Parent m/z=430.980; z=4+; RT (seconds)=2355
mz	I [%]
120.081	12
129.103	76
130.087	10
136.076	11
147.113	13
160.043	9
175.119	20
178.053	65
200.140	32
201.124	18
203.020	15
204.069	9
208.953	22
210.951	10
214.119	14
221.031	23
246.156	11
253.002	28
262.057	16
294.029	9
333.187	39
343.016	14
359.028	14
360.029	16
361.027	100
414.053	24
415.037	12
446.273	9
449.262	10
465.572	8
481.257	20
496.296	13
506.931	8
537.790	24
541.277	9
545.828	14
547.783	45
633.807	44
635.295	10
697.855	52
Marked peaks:
y1 +R: 175.119
y2 +A: 246.156
y3 +S: 333.187
y4 +L: 446.273
y9++: 547.783
y11++ +GD: 633.807
y12++ +K: 697.855
y12+++: 465.572
y14+++ +NI: 541.277
b2 +VN: 214.119
imm(F): 120.081
Hits:
1. VNIKGDSRFEELSAR (0.99)
Calculated monoisotopic mass: 1719.8904 Da
Matched intensity: 29%
Backbone bonds with an ion: 9 of 14
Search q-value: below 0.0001
Protein: Uncharacterized protein (Esi_0417_0002, D7G0Q4)
Residues: 230-244
Organism: Ectocarpus siliculosus
Neutral mass: 1719.891 Da
Order not fixed by the main ion series: G5-D6, S7-E11

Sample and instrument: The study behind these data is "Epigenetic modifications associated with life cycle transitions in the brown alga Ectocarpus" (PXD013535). Sample from Ectocarpus siliculosus. Recorded for this sample: strain: Ec32; material: histones from isolated nuclei; extract: acid-extracted histones, SDS-PAGE gel band, protease digest. Digestion protease: trypsin. Acquisition details: instrument Q Exactive HF-X, fragmentation HCD.